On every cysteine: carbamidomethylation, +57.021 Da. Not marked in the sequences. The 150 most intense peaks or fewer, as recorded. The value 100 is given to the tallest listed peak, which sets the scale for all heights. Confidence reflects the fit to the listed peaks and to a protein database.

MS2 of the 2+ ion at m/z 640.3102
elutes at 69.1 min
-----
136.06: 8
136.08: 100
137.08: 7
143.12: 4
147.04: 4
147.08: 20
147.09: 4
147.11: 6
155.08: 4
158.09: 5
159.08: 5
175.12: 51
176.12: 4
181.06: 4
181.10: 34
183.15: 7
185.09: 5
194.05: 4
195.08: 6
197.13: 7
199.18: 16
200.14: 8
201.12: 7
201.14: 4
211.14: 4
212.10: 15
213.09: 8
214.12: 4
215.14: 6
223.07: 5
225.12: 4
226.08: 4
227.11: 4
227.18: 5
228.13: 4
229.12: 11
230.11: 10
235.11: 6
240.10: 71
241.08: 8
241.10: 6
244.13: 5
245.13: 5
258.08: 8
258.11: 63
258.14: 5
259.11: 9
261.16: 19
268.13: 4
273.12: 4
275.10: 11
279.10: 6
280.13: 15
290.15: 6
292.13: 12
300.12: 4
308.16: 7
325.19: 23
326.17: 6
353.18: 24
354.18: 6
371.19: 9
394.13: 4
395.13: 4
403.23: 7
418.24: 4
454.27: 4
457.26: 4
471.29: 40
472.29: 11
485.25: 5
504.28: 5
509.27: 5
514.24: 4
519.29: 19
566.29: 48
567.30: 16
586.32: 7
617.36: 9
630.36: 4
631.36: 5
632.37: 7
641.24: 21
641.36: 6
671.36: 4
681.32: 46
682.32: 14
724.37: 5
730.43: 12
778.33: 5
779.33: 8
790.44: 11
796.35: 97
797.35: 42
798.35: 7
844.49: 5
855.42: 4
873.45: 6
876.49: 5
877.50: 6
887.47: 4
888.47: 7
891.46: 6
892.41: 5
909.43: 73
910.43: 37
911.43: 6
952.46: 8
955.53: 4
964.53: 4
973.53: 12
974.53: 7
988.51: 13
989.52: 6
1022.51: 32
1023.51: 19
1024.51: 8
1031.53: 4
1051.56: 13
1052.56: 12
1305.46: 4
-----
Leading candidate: EQILN(deam)DYLDR
Conf.: 0.99
Alternatives: none
Modifications: deamidation on N5 | Formula: C55H86N14O21 | Explained intensity: 57% | Bond coverage: 8 of 9 | Protein: Transcription termination/antitermination protein NusA (nusA, Q1LLR5) | Residues: 127-136 | Species: Cupriavidus metallidurans
Assignments: imm(Y) = 136.08, imm(Y) iso1 = 137.08, y1-17 = 158.09, y1 = 175.12, y1 iso1 = 176.12, internal IL-28 = 199.18, internal LN(deam)-28 = 201.12, internal IL = 227.18, internal LN(deam) = 229.12, a2 = 230.11, b2-18 = 240.10, b2-17 = 241.08, b2 = 258.11, b2 iso1 = 259.11, y2-17 = 273.12, internal DY = 279.10, y2 = 290.15, b3-18 = 353.18, b3 = 371.19, y3 = 403.23, y4 = 566.29, y4 iso1 = 567.30, y5 = 681.32, y5 iso1 = 682.32, y6-18 = 778.33, y6-17 = 779.33, y6 = 796.35, y6 iso1 = 797.35, y6 iso2 = 798.35, y7-17 = 892.41, y7 = 909.43, y7 iso1 = 910.43, y7 iso2 = 911.43, y8 = 1022.51, y8 iso1 = 1023.51, y8 iso2 = 1024.51

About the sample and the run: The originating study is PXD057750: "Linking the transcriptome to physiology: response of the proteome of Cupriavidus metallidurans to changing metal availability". The sample analysed here came from Cupriavidus metallidurans CH34. Sample conditions: medium: Tris-buffered mineral salt medium with sodium gluconate. Enzymatic digestion was performed using trypsin. Data were collected with HCD fragmentation on Orbitrap Exploris 480.